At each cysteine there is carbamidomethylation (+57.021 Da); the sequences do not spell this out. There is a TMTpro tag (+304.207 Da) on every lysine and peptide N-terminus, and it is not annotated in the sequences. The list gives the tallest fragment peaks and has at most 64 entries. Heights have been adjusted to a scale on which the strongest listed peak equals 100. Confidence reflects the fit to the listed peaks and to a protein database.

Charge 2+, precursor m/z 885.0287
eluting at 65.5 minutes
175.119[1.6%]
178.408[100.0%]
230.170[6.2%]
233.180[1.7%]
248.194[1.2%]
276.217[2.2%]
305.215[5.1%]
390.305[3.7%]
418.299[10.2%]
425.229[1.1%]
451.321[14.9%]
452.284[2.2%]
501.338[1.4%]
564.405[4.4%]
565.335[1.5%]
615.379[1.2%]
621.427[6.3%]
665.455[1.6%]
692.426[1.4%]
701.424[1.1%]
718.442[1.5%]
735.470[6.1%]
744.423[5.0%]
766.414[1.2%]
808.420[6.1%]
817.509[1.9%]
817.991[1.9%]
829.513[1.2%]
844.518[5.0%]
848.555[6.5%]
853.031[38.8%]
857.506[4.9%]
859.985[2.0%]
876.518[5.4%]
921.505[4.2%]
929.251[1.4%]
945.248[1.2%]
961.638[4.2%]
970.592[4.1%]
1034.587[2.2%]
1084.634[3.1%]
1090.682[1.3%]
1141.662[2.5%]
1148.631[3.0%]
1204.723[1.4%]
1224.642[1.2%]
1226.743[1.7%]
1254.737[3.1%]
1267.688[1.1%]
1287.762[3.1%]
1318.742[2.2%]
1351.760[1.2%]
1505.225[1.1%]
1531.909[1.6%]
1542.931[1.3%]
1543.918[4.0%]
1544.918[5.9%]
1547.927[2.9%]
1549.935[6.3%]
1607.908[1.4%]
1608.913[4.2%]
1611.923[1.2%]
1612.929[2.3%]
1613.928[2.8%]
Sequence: LM(+15.99)NEILNGIK
Confidence: firm, 99%
Elemental formula: C66[13C]14H139N15[15N]4O22S
Error: +0.8 ppm
Intensity explained: 48%
Backbone bonds with an ion: 9 of 9
Precursor neutral mass: 1768.043 Da
Stretches of unproven order: none
Explained peaks:
precursor-CH4SO²⁺	853.03
y1	451.32
b1	418.30
y5	848.56
y3	621.43
y4	735.47
b4	808.42
precursor-NH3²⁺	876.52
tag ion	305.22
b4-CH4SO	744.42
b5-CH4SO	857.51
y2	564.41
y6	961.64
b5	921.51
b6-CH4SO	970.59
a1	390.31
y9-CH4SO	1287.76
b9-CH4SO	1254.74
b7-CH4SO	1084.63
b7	1148.63
b8-CH4SO	1141.66
b6	1034.59
b9	1318.74
b2	565.34
y4-NH3	718.44
b2-CH4SO	501.34
y8	1204.72
y7	1090.68
b3-CH4SO	615.38
y9	1351.76

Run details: Origin (species): Homo sapiens. Sample conditions: strain: HCT116; material: cell lysate; extract: soluble fraction after 48-58 °C heat gradient; multiplexed treatments: water control, O-acetyl-ADP-ribose, ADP-ribose, nicotinamide, NAD, AMP (1 mM each). The proteins had been digested by trypsin. Note that the data were acquired on Orbitrap Fusion Lumos with HCD fragmentation.